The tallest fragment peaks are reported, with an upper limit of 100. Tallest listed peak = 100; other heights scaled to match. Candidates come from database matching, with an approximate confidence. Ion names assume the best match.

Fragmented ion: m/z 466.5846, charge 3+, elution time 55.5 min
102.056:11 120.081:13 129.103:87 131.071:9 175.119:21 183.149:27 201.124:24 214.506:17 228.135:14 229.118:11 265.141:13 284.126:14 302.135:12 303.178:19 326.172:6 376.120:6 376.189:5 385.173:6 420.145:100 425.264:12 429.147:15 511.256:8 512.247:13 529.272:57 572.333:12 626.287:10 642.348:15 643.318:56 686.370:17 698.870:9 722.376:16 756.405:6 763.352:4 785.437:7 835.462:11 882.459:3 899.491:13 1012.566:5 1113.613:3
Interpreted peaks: 175.12 -> y1 | 303.18 -> y2 | 529.27 -> y4 | 265.14 -> y4++ | 643.32 -> y5 | 756.41 -> y6 | 302.14 -> b3 | 642.35 -> b6 | 512.25 -> y4-NH3 | 626.29 -> y5-NH3 | 284.13 -> b3-H2O | 511.26 -> b5-H2O | 102.06 -> imm. E
Top candidate: TEALNLINPEQR (confidence 0.99)
Modifications: none
Chemical formula: C59H100N18O21
Calculated mass: 1396.7310 Da
Matched intensity: 36%
Bond coverage: 6 of 11
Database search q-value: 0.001

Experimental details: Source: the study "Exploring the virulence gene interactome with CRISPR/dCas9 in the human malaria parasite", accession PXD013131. Sample: Plasmodium falciparum 3D7. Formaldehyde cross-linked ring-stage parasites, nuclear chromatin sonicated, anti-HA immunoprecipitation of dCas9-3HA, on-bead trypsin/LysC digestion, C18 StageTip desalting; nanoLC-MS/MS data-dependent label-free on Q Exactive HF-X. Sample details: strain: 3D7. The peptides come from proteins digested with trypsin. Spectra were acquired by HCD fragmentation; the instrument was Q Exactive HF-X.